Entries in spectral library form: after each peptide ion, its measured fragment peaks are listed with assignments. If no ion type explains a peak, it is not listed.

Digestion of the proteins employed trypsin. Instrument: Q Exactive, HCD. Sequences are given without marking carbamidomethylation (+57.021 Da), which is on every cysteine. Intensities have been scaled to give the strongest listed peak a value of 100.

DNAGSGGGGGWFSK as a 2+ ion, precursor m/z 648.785
120.081  10 imm F;
129.102  20 y1-H2O;
130.087  8 y1-NH3;
147.113  21 y1;
202.082  16 a2;
212.066  17 b2-H2O;
213.050  14 b2-NH3;
216.134  6 y2-H2O;
230.077  100 b2;
234.144  21 y2;
283.103  6 b3-H2O;
284.088  6 b3-NH3;
301.112  15 b3;
341.109  8 b4-NH3;
358.136  8 b4;
381.211  21 y3;
484.178  6 b6-H2O;
624.321  6 y5;
681.331  8 y6;
738.353  12 y7;
795.376  20 y8;
852.398  39 y9;
939.430  20 y10;
996.454  28 y11;
1067.492  12 y12
Est. probability: 99%